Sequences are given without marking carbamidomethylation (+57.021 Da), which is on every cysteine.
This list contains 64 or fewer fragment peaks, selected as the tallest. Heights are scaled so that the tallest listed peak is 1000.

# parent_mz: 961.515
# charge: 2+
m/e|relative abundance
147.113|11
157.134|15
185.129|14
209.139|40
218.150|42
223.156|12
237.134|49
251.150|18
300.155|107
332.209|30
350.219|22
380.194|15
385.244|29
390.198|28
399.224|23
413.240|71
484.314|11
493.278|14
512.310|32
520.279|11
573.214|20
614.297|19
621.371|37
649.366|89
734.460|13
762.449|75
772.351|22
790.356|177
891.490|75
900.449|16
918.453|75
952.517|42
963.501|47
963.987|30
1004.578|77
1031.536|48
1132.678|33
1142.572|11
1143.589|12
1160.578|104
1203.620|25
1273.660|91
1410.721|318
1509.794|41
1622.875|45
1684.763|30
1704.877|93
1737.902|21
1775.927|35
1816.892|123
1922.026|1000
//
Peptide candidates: {"ALDLVHLEIKPSSEGDAK": "very high, 99%"}
PTMs: none
Bonds covered: 12 of 17
Protein match: Leucine--tRNA ligase (NEMVEDRAFT_v1g107236, A7S771)
Residues: 292-309
Precursor neutral mass: 1921.015 Da
Annotated peaks: 147.113 = y1+, 218.150 = y2+, 390.198 = y4+, 790.356 = y8+, 918.453 = y9+, 1031.536 = y10+, 1160.578 = y11+, 1273.660 = y12+, 1410.721 = y13+, 1509.794 = y14+, 1622.875 = y15+, 1737.902 = y16+, 185.129 = b2+, 300.155 = b3+, 413.240 = b4+, 512.310 = b5+, 649.366 = b6+, 762.449 = b7+, 891.490 = b8+, 1004.578 = b9+, 1132.678 = b10+, 1704.877 = b16+, 1775.927 = b17+, 772.351 = y8-H2O+, 900.449 = y9-H2O+, 1142.572 = y11-H2O+, 157.134 = a2+, 385.244 = a4+, 484.314 = a5+, 621.371 = a6+, 734.460 = a7+, 952.517 = precursor-H2O++, 1922.026 = precursor+, 209.139 = internal VH-CO, 223.156 = internal HL-CO, 237.134 = internal VH, 251.150 = internal HL, 350.219 = internal LVH, 380.194 = internal HLE, 493.278 = internal HLEI, 573.214 = internal PSSEGD

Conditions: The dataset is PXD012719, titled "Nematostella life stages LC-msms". The biological material was derived from Nematostella vectensis. The enzyme used for digestion was trypsin. Run on Q Exactive. These are deconvoluted peaks, so an ion of higher charge, the precursor included, can appear at its 1+ m/z.